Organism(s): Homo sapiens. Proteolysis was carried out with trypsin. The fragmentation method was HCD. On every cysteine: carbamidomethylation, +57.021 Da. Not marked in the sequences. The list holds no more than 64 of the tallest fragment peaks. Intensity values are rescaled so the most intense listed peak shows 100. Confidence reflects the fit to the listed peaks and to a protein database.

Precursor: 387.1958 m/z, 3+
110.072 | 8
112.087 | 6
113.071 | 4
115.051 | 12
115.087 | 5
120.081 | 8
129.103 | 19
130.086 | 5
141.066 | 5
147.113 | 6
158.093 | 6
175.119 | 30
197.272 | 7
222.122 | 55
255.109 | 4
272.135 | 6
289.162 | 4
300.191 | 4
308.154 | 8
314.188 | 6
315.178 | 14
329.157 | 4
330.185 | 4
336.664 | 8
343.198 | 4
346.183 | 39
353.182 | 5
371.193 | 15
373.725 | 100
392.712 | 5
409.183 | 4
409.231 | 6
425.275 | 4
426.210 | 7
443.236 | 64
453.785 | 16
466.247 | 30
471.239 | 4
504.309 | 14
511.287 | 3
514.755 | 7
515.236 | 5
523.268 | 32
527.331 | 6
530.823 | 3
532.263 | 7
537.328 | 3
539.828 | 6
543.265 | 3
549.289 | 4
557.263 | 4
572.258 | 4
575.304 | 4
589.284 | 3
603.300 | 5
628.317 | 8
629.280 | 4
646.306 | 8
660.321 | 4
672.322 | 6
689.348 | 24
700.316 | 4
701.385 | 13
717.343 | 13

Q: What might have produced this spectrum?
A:
1) GGNFRGGAPGNR: confident, 99%

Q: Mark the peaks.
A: 175.119 = y_1; 289.162 = y_2; 346.183 = y_3; 443.236 = y_4; 222.122 = y_4 2+; 628.317 = y_7; 392.712 = y_8 2+; 466.247 = y_9 2+; 523.268 = y_10 2+; 115.051 = b_2; 532.263 = b_5; 589.284 = b_6; 646.306 = b_7; 717.343 = b_8; 158.093 = y_1-NH3; 272.135 = y_2-NH3; 329.157 = y_3-NH3; 426.210 = y_4-NH3; 514.755 = y_10-NH3 2+; 543.265 = y_11-NH3 2+; 515.236 = b_5-NH3; 572.258 = b_6-NH3; 629.280 = b_7-NH3; 700.316 = b_8-NH3; 689.348 = a_8; 112.087 = immonium R-NH3; 120.081 = immonium F

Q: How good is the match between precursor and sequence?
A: Calculation gives m/z 387.1954, hence an error of +1.1 ppm.

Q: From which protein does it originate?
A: Heterogeneous nuclear ribonucleoprotein U (HNRNPU, Q00839), residues 716 to 727.